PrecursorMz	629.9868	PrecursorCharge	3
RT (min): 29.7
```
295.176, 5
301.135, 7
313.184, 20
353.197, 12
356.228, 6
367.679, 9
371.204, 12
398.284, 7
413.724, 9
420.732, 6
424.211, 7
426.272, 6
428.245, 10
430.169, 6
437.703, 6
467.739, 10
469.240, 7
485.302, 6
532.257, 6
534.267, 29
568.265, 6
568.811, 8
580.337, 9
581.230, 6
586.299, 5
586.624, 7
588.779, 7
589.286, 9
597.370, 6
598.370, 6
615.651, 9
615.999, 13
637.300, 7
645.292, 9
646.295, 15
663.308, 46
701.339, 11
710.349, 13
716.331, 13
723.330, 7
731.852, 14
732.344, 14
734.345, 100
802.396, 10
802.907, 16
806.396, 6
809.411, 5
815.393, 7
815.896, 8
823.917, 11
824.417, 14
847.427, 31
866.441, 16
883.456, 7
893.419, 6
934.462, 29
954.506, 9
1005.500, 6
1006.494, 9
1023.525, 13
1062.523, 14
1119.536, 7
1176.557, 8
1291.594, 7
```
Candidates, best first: {"K[Carbamyl]QISNLQQSISDAEQR": 0.30, "PSELRRSVAC[Carbamidomethyl]SPEMLR": 0.10, "another sequence or form": 0.60}
More than one peptide fits the precursor and some of the fragments.
Measured neutral mass: 1886.939 Da
Marked peaks, assuming the first: 301.135 y5-NH3++, 428.245 b7++

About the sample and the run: The proteins had been digested by trypsin. Tandem mass spectra were obtained on maXis.